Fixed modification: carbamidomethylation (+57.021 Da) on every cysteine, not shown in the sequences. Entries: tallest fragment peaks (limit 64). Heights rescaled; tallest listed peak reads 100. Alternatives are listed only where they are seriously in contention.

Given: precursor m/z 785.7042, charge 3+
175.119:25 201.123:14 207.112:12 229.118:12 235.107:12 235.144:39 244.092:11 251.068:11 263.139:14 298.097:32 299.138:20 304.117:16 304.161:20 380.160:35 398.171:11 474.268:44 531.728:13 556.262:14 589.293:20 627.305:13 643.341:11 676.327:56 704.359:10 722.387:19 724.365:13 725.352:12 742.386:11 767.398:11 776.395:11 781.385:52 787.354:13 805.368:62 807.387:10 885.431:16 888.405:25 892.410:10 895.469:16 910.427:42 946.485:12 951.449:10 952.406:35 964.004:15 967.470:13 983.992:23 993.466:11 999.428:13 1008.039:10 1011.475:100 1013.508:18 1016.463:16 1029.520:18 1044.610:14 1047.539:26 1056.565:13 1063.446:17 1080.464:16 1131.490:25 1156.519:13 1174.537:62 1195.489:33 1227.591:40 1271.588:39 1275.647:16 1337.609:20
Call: YVKPLTEDTLDQM[Oxidation]ESDGIER (0.99)
PTMs: oxidation on M13 | Mass error: -1.7 ppm | Explained intensity: 40% | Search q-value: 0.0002 | Neutral mass: 2354.091 Da
Fragment ions:
m/z 175.119: y1+
m/z 235.144: a2+
m/z 263.139: b2+
m/z 304.161: y2+
m/z 474.268: y4+
m/z 531.728: y9-H2O++
m/z 556.262: internal PLTED
m/z 589.293: y5+
m/z 676.327: y6+
m/z 787.354: y7-H2O+
m/z 805.368: y7+
m/z 888.405: y8-CH4SO+
m/z 946.485: b8+
m/z 952.406: y8+
m/z 1016.463: y9-CH4SO+
m/z 1029.520: b9-H2O+
m/z 1047.539: b9+
m/z 1063.446: y9-NH3+
m/z 1080.464: y9+
m/z 1131.490: y10-CH4SO+
m/z 1195.489: y10+
m/z 1275.647: b11+
Looks chimeric with: FSYYTEGNSQTFK, 2+, precursor 786.35. Ions: b2+ 235.107, b3+ 398.171, y6+ 724.365, y7+ 781.385, y8+ 910.427, y9+ 1011.475, y10+ 1174.537, y11+ 1337.609

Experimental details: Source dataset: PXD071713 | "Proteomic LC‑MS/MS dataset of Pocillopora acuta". Derived from Pocillopora acuta. Recorded for this sample: material: whole larvae (pool of 10); time: planula larva. enzyme=trypsin. Acquisition details: instrument Q Exactive HF, fragmentation HCD.